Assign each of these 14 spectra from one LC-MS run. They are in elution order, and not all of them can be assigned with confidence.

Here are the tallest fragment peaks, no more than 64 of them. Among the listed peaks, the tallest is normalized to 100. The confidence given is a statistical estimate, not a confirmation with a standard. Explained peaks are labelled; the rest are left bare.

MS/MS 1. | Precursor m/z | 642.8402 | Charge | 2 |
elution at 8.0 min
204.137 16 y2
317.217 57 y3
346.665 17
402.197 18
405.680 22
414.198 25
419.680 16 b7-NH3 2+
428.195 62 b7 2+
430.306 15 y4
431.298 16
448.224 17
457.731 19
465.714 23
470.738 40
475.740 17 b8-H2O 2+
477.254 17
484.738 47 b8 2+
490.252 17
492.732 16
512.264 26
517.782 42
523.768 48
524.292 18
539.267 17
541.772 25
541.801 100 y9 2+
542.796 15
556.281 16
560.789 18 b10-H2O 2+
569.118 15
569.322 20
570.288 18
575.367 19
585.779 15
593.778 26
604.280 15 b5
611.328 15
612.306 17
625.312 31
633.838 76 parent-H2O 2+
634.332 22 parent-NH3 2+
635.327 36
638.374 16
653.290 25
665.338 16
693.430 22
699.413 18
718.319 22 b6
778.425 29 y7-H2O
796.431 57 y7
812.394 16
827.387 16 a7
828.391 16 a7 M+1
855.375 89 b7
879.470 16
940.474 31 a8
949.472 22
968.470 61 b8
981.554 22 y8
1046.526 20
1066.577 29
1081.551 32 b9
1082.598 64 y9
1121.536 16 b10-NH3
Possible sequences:
- AMTK[+57.0215]DNHLLGK (0.75)

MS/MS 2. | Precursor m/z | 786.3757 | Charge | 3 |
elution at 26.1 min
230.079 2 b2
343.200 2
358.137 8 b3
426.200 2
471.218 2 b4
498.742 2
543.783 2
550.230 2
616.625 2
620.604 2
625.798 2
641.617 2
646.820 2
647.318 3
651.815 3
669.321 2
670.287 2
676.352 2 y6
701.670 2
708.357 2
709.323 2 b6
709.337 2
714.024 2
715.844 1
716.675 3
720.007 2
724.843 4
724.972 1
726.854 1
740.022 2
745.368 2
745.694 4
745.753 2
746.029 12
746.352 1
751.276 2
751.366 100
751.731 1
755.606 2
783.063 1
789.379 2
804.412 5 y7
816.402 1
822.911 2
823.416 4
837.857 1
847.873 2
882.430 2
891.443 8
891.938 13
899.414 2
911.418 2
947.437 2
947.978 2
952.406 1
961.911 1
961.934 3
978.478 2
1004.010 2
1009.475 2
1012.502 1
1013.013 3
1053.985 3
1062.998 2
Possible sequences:
- DNQIHTLQDEMARQDETIAK isolated at M+1 (0.35)
- DNQIHTLQDEMARQ[+0.9840]DETIAK (0.20)
- DNQIHTLQ[+0.9840]DEMARQDETIAK (0.15)

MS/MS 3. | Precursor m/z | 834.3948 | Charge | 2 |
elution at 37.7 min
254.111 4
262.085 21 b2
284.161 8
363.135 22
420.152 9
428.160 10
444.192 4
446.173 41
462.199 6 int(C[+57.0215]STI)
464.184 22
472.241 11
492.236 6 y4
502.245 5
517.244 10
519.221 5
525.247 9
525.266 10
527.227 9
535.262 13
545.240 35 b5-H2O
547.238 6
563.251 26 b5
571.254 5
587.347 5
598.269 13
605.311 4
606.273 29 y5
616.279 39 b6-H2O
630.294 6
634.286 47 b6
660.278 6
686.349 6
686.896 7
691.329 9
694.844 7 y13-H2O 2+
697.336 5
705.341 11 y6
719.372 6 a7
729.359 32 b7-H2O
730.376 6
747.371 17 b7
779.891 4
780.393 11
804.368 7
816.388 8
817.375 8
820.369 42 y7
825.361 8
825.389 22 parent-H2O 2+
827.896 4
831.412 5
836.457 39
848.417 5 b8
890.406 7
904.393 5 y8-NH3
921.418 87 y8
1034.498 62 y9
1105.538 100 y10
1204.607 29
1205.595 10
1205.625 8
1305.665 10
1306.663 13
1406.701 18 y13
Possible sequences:
- TC[+57.0215]STIALTDVNSED[+14.0157]K (0.55)
- TC[+57.0215]STIALTDVNSE[+14.0157]DK (0.35)

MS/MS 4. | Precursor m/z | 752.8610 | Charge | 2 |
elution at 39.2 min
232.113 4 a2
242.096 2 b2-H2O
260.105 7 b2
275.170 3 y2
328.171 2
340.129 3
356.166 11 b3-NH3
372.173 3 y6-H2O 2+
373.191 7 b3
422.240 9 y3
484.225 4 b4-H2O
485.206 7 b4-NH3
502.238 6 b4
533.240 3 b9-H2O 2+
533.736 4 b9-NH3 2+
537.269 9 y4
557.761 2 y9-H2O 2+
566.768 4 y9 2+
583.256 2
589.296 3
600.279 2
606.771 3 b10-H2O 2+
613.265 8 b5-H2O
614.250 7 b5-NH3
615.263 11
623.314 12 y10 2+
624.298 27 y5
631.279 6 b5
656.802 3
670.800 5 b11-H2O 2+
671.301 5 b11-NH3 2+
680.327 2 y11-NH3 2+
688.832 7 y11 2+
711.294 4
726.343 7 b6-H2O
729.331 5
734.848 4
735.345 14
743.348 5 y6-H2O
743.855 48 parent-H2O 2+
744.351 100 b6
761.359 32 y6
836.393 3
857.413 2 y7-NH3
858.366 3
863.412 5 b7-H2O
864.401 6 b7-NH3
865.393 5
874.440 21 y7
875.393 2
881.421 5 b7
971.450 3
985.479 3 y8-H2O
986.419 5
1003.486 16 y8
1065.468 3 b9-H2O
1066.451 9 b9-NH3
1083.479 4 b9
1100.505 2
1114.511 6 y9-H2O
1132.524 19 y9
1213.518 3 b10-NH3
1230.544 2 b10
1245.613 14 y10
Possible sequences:
- QMIEELHSDFQK (0.75)

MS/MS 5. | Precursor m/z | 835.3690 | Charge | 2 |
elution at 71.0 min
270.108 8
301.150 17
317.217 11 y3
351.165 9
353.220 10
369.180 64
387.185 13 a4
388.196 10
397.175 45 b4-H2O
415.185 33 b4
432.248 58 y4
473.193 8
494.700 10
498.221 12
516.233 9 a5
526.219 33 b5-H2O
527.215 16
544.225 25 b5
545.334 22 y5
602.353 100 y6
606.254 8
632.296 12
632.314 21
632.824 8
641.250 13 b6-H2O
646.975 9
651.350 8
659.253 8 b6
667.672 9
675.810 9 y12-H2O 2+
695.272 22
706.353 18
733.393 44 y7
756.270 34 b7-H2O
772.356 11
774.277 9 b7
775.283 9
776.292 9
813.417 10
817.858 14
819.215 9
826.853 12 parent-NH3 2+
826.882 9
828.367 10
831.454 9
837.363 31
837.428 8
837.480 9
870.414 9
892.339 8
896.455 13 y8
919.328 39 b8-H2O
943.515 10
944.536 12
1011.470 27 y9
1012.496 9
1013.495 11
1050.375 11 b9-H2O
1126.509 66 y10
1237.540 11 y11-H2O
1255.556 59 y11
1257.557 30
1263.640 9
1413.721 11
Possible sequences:
- ES[+27.9949]GIEDDYMGLDIGK (0.80)

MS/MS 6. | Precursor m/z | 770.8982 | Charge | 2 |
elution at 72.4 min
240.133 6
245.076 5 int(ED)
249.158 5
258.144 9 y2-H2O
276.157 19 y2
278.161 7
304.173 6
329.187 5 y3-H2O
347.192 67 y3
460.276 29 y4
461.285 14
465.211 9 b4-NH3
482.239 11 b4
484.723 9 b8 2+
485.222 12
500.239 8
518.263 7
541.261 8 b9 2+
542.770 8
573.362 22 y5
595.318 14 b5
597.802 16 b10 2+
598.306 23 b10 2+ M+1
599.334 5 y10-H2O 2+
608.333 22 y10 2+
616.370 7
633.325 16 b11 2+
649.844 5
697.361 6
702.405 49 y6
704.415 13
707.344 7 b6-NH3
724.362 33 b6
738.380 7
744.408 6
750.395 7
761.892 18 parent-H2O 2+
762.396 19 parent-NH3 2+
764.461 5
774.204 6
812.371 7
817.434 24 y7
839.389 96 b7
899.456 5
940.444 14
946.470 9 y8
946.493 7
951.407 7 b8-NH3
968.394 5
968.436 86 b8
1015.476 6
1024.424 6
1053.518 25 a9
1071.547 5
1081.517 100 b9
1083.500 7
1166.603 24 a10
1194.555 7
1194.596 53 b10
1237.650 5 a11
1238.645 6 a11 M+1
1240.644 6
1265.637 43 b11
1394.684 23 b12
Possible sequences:
- [-18.0106]-EVDRLEDELLAEK (0.70)

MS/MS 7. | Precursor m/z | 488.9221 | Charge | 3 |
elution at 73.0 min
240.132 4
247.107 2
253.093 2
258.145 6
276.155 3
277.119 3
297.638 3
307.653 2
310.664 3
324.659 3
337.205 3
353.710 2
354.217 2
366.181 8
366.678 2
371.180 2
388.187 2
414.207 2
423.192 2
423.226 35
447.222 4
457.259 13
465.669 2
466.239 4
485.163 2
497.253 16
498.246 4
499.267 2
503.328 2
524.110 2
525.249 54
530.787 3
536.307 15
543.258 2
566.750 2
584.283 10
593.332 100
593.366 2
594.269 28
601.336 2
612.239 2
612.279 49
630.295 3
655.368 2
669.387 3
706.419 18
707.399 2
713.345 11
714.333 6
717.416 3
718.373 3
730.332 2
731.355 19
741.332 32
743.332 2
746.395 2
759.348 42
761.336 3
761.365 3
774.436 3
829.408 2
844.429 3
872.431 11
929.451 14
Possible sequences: unidentified

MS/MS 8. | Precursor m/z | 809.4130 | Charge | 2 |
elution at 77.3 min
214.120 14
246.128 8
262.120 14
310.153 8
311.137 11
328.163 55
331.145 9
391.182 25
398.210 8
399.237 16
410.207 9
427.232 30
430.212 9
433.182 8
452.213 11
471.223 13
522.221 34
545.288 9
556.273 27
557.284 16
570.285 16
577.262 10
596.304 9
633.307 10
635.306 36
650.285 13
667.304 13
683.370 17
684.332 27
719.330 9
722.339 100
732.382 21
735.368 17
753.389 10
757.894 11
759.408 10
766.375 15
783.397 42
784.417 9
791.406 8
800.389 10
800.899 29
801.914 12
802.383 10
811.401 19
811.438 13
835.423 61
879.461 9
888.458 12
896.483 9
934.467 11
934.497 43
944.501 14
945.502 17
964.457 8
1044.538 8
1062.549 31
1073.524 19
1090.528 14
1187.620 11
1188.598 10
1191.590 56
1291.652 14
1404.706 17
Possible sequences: no peptide assigned

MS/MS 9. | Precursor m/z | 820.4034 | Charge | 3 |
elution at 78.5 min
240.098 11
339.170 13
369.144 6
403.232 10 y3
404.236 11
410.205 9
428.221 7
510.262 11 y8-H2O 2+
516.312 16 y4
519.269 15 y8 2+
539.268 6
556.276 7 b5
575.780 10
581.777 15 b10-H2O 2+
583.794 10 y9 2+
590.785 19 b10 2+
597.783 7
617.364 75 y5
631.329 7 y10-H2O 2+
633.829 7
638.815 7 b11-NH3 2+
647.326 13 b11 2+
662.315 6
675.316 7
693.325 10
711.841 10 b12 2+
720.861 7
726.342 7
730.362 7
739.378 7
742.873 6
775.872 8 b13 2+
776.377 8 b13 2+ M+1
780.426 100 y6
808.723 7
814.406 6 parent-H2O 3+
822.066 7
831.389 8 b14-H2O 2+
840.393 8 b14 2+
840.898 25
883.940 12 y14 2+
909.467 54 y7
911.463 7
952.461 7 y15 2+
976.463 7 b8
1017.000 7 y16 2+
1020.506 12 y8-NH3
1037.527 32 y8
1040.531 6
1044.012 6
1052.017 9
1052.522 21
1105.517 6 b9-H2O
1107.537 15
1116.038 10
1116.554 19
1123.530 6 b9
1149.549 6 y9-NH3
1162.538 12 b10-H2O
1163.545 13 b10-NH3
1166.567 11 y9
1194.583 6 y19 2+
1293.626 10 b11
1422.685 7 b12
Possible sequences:
- AAR[+14.0157]NEHPWFGLEQEYTLLDR (0.45)
- AARNE[+14.0157]HPWFGLEQEYTLLDR (0.45)

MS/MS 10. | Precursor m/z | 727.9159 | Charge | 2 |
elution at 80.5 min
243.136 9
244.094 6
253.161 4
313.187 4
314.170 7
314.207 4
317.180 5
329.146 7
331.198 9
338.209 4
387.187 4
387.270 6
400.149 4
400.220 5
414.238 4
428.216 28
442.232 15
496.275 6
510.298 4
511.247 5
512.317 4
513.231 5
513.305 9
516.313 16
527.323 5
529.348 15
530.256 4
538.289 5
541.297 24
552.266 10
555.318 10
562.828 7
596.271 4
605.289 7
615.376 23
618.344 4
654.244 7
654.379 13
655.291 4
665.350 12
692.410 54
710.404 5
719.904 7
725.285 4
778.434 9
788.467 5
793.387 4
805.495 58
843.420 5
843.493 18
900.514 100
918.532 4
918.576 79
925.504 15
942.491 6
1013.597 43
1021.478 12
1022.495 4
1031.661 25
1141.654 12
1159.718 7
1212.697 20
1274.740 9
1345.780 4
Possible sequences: none found

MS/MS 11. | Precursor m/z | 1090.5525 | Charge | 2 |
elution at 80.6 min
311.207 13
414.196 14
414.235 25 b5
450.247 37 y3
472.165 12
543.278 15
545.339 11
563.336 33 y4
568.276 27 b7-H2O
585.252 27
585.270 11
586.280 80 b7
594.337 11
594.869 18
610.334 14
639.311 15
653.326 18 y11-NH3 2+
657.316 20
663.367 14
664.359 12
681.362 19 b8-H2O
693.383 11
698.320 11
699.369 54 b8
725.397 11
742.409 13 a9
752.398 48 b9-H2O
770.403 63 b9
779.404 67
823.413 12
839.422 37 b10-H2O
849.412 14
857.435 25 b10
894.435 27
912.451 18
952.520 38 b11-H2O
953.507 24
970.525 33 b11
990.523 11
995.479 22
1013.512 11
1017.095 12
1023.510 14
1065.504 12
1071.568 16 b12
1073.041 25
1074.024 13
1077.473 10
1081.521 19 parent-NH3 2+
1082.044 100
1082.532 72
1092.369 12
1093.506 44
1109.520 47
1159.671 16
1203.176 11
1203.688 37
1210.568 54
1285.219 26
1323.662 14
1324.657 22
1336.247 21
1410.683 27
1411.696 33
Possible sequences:
- IGSVGGDLASLTN[+0.9840]LDSDLFQR isolated at M+1 (0.55)
- IGSVGGDLASLTNLDSDLFQR isolated at M+2 (0.30)

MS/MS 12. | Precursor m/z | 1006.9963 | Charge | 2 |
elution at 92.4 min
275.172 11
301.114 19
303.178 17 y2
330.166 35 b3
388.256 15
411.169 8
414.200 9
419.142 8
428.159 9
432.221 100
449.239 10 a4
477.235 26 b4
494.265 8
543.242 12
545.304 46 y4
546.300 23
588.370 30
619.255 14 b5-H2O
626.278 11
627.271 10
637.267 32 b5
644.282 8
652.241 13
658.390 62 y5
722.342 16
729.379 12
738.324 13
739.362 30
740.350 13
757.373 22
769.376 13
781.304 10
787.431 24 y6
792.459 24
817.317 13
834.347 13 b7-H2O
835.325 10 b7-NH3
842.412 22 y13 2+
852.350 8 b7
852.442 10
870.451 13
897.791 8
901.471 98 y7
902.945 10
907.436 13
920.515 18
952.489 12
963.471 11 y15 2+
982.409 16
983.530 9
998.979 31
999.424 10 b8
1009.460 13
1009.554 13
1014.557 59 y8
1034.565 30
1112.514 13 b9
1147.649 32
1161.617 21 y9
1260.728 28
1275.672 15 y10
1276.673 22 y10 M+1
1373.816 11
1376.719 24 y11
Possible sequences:
- SIEFC[+57.0215]TNFINELVE[+14.0157]QR (0.65)

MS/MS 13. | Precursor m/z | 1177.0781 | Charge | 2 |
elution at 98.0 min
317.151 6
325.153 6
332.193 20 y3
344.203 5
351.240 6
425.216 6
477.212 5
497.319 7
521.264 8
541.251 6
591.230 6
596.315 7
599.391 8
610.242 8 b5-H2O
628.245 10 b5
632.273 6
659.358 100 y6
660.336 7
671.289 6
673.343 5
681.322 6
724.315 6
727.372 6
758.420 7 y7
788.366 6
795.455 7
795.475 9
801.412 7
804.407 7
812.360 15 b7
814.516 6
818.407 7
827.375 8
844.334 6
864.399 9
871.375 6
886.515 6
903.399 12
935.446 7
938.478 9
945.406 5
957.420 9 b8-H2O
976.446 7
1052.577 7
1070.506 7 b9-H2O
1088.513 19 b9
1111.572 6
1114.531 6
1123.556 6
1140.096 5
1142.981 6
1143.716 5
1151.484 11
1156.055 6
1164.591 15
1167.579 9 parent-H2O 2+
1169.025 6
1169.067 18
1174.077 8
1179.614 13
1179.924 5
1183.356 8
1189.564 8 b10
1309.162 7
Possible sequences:
- DFFMSLAYITGGQYVPMVNAK isolated at M+1 (0.60)
- DFFMSIAYITGGQYVPMVNAK isolated at M+1 (0.25)

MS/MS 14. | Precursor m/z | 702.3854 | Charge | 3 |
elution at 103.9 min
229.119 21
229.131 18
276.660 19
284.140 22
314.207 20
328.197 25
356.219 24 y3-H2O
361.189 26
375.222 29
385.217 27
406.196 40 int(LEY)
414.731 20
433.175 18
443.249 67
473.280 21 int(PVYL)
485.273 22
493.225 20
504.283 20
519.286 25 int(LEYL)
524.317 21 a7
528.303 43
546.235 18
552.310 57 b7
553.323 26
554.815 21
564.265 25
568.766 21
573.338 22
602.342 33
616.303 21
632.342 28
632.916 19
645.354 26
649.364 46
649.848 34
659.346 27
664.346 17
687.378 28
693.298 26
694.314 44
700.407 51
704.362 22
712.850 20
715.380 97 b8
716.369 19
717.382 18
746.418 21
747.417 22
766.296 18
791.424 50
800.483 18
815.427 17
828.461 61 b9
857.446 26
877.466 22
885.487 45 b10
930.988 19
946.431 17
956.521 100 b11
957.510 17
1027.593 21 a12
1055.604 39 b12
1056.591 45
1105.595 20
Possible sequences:
- VGAGAPVYLGAVLEYLSAEIL (0.90)
Precursor error: -5.3 ppm | Intensity explained: 29% | Cleavage: one end was not made by the enzyme

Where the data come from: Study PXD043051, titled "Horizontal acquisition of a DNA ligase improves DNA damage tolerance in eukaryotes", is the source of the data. Origin (species): Adineta vaga. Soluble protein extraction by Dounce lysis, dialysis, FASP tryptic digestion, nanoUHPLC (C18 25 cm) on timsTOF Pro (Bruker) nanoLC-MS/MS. Sample conditions: material: whole animal soluble protein extract. Digested with trypsin. MS instrument: timsTOF Pro.